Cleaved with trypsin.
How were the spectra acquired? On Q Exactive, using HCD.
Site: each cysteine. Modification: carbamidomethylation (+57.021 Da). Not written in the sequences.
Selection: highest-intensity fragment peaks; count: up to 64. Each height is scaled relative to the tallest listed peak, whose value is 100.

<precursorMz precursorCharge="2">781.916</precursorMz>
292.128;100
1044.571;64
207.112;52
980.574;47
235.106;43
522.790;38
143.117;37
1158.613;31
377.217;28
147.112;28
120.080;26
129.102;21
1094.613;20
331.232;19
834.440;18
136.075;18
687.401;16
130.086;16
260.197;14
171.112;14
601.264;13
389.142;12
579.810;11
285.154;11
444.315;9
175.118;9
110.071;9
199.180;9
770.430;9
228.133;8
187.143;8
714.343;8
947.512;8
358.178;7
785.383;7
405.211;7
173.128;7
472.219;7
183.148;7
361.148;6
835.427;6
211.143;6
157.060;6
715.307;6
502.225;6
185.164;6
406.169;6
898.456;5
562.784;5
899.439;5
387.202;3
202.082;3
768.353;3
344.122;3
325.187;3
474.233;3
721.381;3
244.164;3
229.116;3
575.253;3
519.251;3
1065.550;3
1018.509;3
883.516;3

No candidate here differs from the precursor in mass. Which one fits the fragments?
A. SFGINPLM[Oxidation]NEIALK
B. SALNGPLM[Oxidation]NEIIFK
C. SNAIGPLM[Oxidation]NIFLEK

Answer: A
How many b and y ions match? 15 for A, 1 for B and 2 for C.

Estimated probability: 99%
Ion assignments: Imm-F = 120.080, y1-H2O = 129.102, y1-NH3 = 130.086, internal GI-CO = 143.117, y1 = 147.112, internal GI = 171.112, internal PL-CO = 183.148, a2 = 207.112, internal PL = 211.143, internal IN = 228.133, b2 = 235.106, y2 = 260.197, internal GIN = 285.154, b3 = 292.128, internal INP = 325.187, y3 = 331.232, internal PLM[Oxidation] = 358.178, a4 = 377.217, b4-H2O = 387.202, b4 = 405.211, y4 = 444.315, internal NPLM[Oxidation] = 472.219, b5-NH3 = 502.225, b5 = 519.251, y9++ = 522.790, y10++ = 579.810, internal PLM[Oxidation]NE = 601.264, y6 = 687.401, internal PLM[Oxidation]NEI = 714.343, y7 = 834.440, y8-CH4SO = 883.516, y8 = 947.512, y9-CH4SO = 980.574, y9 = 1044.571, y10-CH4SO = 1094.613, y10 = 1158.613